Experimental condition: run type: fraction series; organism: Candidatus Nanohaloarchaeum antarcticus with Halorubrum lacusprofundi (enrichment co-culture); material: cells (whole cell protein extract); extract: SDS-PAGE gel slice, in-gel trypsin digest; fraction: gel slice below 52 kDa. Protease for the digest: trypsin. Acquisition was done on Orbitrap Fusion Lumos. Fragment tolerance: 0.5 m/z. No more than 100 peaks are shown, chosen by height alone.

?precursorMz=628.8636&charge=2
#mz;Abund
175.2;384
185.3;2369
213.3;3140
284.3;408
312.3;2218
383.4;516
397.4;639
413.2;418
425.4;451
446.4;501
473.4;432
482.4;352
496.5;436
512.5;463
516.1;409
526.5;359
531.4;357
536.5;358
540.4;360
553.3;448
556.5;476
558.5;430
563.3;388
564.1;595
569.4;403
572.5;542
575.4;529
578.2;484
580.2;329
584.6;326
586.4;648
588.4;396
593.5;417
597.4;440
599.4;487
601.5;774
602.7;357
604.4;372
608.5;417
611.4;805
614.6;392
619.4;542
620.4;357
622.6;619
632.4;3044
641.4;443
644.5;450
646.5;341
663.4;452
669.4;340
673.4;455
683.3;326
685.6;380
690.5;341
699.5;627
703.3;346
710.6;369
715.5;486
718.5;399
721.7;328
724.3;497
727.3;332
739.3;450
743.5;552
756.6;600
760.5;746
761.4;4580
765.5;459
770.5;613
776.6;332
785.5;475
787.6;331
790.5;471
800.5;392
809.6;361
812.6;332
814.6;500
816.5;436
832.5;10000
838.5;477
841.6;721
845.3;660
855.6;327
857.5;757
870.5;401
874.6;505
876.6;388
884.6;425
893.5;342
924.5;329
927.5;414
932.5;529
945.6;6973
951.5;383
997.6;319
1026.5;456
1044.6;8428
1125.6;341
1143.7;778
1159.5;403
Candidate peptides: {"IVVIAEGETAVR": 0.99}
PTMs: none | Precursor error: -0.8 ppm | Share of listed intensity explained: 55% | Backbone bonds with an ion: 9 of 11 | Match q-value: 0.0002 | Neutral mass: 1255.713 Da | Residues the ladder does not order: T9-V11
Peak labels: 175.2 y1 | 446.4 y4 | 575.4 y5 | 632.4 y6 | 761.4 y7 | 832.5 y8 | 945.6 y9 | 1044.6 y10 | 1143.7 y11 | 213.3 b2 | 312.3 b3 | 425.4 b4 | 496.5 b5 | 927.5 y9-H2O | 185.3 a2 | 284.3 a3 | 397.4 a4